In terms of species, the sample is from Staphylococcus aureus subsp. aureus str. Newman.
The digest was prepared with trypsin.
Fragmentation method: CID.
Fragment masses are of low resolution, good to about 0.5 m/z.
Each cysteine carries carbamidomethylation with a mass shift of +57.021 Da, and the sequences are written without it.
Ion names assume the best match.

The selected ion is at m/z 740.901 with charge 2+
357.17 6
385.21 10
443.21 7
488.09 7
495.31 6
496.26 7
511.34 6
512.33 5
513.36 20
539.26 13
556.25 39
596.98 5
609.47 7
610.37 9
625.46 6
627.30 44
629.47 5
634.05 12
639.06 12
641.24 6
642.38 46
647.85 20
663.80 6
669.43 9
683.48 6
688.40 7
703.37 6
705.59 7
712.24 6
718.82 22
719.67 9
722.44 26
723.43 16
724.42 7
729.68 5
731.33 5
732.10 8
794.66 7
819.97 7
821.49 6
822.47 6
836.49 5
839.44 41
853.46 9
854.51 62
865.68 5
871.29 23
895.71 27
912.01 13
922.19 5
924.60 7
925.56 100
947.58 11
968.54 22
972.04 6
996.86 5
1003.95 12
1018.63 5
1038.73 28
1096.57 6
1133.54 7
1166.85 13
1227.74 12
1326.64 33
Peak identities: 385.21 [y3], 513.36 [y4], 642.38 [y5], 854.51 [y7], 925.56 [y8], 1038.73 [y9], 1166.85 [y10], 647.85 [y11++], 683.48 [y12++], 443.21 [b4], 556.25 [b5], 627.30 [b6], 839.44 [b8], 968.54 [b9], 1096.57 [b10], 1227.74 [b11], 1326.64 [b12], 495.31 [y4-H2O], 496.26 [y4-NH3], 625.46 [y5-NH3], 836.49 [y7-H2O], 639.06 [y11-H2O++], 539.26 [b5-NH3], 609.47 [b6-H2O], 610.37 [b6-NH3], 722.44 [b7-H2O], 821.49 [b8-H2O], 732.10 [p-H2O++]
Peptide matches:
* DAQQLAIVEQMVK(+8) (prob. 0.99)
Modified residues: a heavy SILAC label on K13 | Cleavages seen: 11 of 12 | Source protein: Pantothenate synthetase (panC, A6QK85) | Protein positions: 151-163 | Order not fixed by the main ion series: I7-V8